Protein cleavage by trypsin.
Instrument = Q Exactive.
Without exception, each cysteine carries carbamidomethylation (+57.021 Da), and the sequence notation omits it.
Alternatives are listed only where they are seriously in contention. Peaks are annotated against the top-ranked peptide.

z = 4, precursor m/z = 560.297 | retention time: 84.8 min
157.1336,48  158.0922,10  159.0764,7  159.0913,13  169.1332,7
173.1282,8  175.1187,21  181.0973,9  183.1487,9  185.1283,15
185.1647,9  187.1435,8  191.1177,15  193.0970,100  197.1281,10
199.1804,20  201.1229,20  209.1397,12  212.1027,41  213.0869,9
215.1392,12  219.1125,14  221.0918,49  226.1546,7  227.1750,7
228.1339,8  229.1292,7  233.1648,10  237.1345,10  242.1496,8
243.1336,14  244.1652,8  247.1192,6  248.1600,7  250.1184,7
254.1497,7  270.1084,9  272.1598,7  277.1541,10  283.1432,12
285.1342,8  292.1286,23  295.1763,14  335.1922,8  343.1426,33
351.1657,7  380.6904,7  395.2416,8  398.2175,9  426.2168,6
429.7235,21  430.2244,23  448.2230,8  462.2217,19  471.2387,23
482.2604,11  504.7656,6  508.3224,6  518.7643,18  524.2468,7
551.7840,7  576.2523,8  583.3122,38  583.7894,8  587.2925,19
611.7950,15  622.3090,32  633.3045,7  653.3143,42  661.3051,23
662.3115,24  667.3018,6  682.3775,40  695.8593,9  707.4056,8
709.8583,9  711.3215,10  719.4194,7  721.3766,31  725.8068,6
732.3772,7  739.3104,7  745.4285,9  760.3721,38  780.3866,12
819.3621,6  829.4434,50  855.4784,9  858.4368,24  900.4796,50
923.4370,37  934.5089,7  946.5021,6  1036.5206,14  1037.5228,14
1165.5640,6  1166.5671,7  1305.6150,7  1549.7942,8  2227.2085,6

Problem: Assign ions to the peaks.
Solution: {"a2": 157.1336, "b2": 185.1283, "y2-H2O": 201.1229, "a3": 244.1652, "b3-H2O": 254.1497, "b3": 272.1598, "int(PNM)": 343.1426, "b7²⁺": 380.6904, "b8²⁺": 462.2217, "int(KPNM)": 471.2387, "b9²⁺": 518.7643, "b5": 524.2468, "b11²⁺": 611.7950, "b12-H2O²⁺": 653.3143, "b6": 661.3051, "b13-H2O²⁺": 709.8583, "a7": 732.3772, "b7": 760.3721, "b8": 923.4370, "b9": 1036.5206, "b9 13C": 1037.5228, "b10": 1165.5640, "b10 13C": 1166.5671, "b12-H2O": 1305.6150, "b14": 1549.7942}

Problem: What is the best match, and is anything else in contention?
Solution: ALSDHHVYLEGTLLKPNMVT, 99%

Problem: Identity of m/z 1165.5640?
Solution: m/z 1165.5640 is labelled b10, which refers to the first 10 residues (ALSDHHVYLE), charge 1+.

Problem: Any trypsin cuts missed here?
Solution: None present.

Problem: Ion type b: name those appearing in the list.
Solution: b2, b3, b5, b6, b7, b8, b9, b10, b11 and b14.